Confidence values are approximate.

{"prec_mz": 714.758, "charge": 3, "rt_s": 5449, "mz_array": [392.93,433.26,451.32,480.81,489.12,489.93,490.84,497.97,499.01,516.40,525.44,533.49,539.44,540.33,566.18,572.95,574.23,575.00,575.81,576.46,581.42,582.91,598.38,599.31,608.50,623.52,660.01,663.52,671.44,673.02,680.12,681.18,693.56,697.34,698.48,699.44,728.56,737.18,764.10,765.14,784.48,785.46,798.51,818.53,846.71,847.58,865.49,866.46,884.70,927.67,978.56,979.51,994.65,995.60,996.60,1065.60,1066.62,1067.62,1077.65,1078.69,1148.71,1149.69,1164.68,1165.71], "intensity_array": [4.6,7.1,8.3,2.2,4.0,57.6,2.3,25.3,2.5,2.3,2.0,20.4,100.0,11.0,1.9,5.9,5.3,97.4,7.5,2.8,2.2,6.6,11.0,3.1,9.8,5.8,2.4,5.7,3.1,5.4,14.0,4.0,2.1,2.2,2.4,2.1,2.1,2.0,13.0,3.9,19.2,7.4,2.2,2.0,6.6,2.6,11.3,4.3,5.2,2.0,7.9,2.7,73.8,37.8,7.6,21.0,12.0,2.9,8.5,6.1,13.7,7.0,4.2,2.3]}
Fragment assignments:
- 784.48: y8
- 994.65: y10 +PL
- 497.97: y10++
- 1065.60: y11 +A
- 533.49: y11++
- 1164.68: y12 +V
- 582.91: y12++
- 581.42: b2 +(+304.21)-EF
- 865.49: b5 +VGQ
- 978.56: b6 +L
- 489.93: b6++
- 1077.65: b7 +V
- 539.44: b7++
- 1148.71: b8 +A
- 575.00: b8++
- 623.52: b9++ +P
- 680.12: b10++ +L
- 728.56: b11++ +P
- 785.46: y8 13C
- 866.46: b5 13C
- 979.51: b6 13C
- 995.60: y10 13C
- 1066.62: y11 13C
- 1078.69: b7 13C
- 1149.69: b8 13C
- 1165.71: y12 13C
Plausible peptides:
- (+304.21)-EFVGQLVAPLPLGTGALR - near certain
Modifications: a TMTpro tag on the N-terminus
Backbone bonds with an ion: 8 of 17
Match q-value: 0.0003
Protein: von Willebrand factor A domain-containing protein 1 (VWA1, Q6PCB0)
Protein positions: 55-72
Residues the ladder does not order: E1-F2, V3-Q5, L12-R18

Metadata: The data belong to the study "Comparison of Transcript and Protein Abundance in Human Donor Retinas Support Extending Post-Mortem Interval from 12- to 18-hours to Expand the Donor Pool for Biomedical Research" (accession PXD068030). The origin of the sample is Homo sapiens. Proteolytic enzyme: trypsin. The measurements used Orbitrap Eclipse as the mass spectrometer and CID for fragmentation. MS2 resolution: low (0.5 m/z tolerance).